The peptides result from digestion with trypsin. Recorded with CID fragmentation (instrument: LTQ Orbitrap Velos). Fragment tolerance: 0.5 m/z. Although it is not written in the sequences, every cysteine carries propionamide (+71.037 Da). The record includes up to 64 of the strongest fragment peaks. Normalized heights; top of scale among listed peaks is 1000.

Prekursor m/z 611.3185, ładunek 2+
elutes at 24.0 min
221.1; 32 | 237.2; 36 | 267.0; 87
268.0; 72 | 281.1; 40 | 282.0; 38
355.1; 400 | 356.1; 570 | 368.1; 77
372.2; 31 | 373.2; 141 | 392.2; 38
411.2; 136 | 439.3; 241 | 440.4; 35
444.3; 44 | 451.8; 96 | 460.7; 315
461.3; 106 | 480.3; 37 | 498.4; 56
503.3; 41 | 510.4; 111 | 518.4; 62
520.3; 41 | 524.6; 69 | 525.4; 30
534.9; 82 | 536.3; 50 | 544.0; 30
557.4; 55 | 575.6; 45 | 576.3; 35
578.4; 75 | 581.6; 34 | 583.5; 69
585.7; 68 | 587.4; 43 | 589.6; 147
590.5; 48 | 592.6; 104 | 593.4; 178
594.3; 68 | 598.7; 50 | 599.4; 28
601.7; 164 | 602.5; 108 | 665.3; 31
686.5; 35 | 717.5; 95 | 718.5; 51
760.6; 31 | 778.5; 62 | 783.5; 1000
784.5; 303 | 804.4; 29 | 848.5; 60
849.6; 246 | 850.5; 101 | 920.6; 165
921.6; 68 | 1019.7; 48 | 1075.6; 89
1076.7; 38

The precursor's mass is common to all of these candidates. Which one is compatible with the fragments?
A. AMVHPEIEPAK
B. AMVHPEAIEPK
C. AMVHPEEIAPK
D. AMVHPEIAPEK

The answer is D, AMVHPEIAPEK. Matched b and y ions per candidate: 15 for A, 15 for B, 13 for C and 17 for D.

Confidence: confident, 99%
Matched peaks:
373.2	y3 +PEK
444.3	y4 +A
557.4	y5 +I
686.5	y6 +E
783.5	y7 +P
920.6	y8 +H
460.7	y8++
1019.7	y9 +V
510.4	y9++
439.3	b4
536.3	b5 +P
665.3	b6 +E
778.5	b7 +I
849.6	b8 +A
1075.6	b10 +PE
451.8	y8-H2O++
518.4	b5-H2O
411.2	a4
440.4	b4 isotope
784.5	y7 isotope
850.5	b8 isotope
921.6	y8 isotope
1076.7	b10 isotope